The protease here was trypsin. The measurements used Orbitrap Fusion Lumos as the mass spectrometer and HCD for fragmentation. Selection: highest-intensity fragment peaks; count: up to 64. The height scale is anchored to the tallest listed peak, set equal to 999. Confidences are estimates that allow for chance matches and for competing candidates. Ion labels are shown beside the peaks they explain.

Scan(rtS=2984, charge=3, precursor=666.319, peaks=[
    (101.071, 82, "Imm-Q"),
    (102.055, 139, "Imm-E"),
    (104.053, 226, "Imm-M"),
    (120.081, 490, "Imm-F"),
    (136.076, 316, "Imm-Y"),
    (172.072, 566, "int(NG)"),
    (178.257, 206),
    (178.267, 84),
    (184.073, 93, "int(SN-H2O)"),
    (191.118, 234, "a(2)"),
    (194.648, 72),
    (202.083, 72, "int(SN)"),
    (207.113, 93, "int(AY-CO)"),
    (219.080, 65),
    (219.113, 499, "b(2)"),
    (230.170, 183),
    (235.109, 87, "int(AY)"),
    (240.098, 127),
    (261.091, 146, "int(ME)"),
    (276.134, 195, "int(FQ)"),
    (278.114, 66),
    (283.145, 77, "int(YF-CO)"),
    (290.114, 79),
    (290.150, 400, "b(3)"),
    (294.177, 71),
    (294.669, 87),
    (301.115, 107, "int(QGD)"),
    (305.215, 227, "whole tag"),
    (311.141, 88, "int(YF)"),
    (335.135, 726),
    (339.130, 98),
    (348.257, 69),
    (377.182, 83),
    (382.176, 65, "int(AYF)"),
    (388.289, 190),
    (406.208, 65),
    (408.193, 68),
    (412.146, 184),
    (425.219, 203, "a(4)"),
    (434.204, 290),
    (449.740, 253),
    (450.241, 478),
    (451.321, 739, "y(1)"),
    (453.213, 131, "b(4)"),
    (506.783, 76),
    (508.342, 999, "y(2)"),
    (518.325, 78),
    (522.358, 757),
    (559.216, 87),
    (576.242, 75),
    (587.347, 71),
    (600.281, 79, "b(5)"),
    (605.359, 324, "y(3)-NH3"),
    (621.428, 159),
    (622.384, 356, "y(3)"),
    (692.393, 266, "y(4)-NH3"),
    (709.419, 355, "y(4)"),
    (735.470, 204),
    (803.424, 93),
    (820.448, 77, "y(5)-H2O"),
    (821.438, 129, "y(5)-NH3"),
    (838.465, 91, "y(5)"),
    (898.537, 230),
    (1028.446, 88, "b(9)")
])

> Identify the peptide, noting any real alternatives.
FAAYFQQGDMESNGK(tmtpro), confident, 99%

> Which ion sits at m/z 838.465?
m/z 838.465 is assigned as y(5), that is, the last 5 residues (ESNGK), charge 1+.